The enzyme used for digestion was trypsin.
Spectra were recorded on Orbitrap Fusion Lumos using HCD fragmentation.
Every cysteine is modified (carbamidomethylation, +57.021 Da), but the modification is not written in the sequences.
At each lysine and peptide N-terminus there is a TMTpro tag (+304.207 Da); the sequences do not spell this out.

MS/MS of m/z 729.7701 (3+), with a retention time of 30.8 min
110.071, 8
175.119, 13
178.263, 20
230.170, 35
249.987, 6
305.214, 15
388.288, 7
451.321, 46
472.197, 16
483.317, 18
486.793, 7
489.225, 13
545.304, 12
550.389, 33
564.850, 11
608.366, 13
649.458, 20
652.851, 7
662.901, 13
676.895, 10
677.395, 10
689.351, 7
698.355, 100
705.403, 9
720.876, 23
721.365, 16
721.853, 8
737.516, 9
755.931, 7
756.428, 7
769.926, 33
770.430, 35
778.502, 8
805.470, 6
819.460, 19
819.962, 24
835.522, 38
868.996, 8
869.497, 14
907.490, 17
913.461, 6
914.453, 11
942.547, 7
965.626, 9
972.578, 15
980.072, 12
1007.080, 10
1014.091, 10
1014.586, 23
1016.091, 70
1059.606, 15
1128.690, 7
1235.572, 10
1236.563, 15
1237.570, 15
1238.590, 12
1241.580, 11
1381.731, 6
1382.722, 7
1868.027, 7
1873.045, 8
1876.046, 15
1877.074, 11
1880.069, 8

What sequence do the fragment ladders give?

Precursor record: m/z 729.7701 | charge 3+ | neutral mass 2186.288 Da.

y series, reading in from the C-terminus, initial value water plus a proton (19.018):
y1 451.321: +432.303 = K(+304.21)
y2 550.389: +99.068 = V
y3 649.458: +99.069 = V
y4 778.502: +129.044 = E
y5 835.522: +57.020 = G
y6 972.578: +137.056 = H
y7 1059.606: +87.028 = S
From the last y ion to the whole peptide (MH+): 1127.69 = an open gap

Here is the b series, read from the N-terminus and starting from a proton (1.007):
b1 737.516: +736.509 = K(+304.21) with the terminal +304.21
b3 965.626: +228.110 = perhaps D + L/I, or E + V, or M + P (order unknown)
b4 1128.690: +163.064 = Y

Partial sequence: K<gap 228.110>YSHGEVVK.

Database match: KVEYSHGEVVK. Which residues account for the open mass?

Gap 228.110 -> VE (228.111)
Its calculated mass is 2186.288 Da, and the precursor gives 2186.288.

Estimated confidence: secure, 99%
Annotated peaks:
imm H	110.071
whole tag	305.214
y1	451.321
b3(2+)	483.317
y6(2+)	486.793
y2	550.389
b4(2+)	564.850
b5(2+)	608.366
y3	649.458
b6(2+)	676.895
b6(2+) iso1	677.395
b7(2+)	705.403
b1	737.516
b8(2+)	769.926
b8(2+) iso1	770.430
y4	778.502
b9(2+)	819.460
b9(2+) iso1	819.962
y5	835.522
b10(2+)	868.996
b10(2+) iso1	869.497
b3	965.626
y6	972.578
y7	1059.606
b4	1128.690